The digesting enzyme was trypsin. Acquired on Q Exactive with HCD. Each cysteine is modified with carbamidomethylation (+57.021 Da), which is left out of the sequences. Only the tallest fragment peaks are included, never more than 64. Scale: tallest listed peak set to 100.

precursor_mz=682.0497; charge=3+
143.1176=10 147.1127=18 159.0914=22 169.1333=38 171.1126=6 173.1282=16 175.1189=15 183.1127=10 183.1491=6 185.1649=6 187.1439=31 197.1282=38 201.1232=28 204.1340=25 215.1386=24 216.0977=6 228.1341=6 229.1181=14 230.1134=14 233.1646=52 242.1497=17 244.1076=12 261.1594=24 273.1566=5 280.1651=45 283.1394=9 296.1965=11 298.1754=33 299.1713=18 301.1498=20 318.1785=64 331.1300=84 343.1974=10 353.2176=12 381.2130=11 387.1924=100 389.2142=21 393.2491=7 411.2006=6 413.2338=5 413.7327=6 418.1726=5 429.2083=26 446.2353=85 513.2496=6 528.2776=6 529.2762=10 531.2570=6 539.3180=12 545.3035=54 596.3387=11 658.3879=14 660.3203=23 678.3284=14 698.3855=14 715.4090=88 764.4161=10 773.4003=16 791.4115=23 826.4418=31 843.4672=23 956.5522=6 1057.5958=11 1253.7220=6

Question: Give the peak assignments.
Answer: 147.11 is y(1) | 204.13 is y(2) | 389.21 is y(4) | 446.24 is y(5) | 545.30 is y(6) | 273.16 is y(6)++ | 658.39 is y(7) | 715.41 is y(8) | 843.47 is y(9) | 956.55 is y(10) | 1057.60 is y(11) | 1253.72 is y(13) | 261.16 is b(2) | 318.18 is b(3) | 678.33 is b(7) | 791.41 is b(8) | 301.15 is y(3)-NH3 | 429.21 is y(5)-NH3 | 528.28 is y(6)-NH3 | 698.39 is y(8)-NH3 | 826.44 is y(9)-NH3 | 660.32 is b(7)-H2O | 773.40 is b(8)-H2O | 233.16 is a(2) | 143.12 is GL-CO internal | 169.13 is PV-CO internal | 171.11 is GL internal | 173.13 is VT-CO internal | 183.11 is VT-H2O internal | 187.14 is TL-CO internal | 197.13 is PV internal | 201.12 is VT internal | 215.14 is TL internal | 228.13 is VGA internal | 230.11 is TAG internal | 242.15 is LQ internal | 280.17 is PVT-H2O internal | 298.18 is PVT internal | 299.17 is LQG internal | 343.20 is TLQ internal | 539.32 is PVTLQ internal | 596.34 is PVTLQG internal

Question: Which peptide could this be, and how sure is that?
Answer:
1) IFGMTAGLPVTLQGLVGANGK, 99%